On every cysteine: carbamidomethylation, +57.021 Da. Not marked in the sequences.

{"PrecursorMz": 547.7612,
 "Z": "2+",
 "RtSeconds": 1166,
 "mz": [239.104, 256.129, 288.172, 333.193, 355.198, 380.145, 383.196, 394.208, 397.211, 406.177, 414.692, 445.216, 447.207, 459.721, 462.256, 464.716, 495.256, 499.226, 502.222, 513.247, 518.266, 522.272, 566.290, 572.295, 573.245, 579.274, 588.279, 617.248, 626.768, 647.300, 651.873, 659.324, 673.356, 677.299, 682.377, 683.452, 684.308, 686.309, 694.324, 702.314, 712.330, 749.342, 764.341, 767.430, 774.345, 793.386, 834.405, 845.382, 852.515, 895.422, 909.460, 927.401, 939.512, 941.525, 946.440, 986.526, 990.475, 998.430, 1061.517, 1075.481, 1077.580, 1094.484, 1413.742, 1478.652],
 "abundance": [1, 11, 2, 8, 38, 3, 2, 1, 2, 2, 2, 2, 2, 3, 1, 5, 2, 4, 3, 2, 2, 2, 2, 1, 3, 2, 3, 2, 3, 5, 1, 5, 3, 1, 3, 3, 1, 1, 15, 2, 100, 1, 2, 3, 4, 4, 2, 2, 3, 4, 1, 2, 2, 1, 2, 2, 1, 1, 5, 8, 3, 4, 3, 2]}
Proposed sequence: no confident match

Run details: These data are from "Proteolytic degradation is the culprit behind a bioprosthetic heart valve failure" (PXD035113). The material is from Homo sapiens. Enzyme used for proteolysis: trypsin. Acquisition was done on maXis.